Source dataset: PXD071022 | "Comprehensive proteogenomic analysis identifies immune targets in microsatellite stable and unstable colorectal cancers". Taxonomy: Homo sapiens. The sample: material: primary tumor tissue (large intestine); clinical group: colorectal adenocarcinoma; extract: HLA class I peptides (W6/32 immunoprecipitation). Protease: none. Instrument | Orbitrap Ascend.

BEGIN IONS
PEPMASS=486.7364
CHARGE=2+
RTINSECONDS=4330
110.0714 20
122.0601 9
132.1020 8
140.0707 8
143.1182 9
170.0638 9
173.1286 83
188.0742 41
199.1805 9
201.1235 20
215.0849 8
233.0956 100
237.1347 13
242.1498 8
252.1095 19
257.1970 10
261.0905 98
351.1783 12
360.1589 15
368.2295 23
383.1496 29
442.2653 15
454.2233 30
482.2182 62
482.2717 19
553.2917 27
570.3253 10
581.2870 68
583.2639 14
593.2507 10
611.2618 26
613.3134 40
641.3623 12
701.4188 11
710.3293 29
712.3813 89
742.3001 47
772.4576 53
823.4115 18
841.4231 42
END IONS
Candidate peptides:
1. MEVMNHVL (confidence 0.99)
PTMs: none
Formula: C41H69N11O12S2
Precursor mass error: +1.4 ppm
Matched intensity: 56%
Protein: Villin-1 (VIL1, P09327)
Position in protein: 223-230
Organism: Homo sapiens
Fragment assignments:
y1: 132.10
y3: 368.23
y4: 482.27
y5: 613.31
y6: 712.38
y7: 841.42
b2: 261.09
b3: 360.16
b6: 742.30
y7-H2O: 823.41
a2: 233.10
int. HV: 237.13
int. NH: 252.11
int. NHV: 351.18
int. MNH: 383.15
int. VMNH: 482.22
Imm-H: 110.07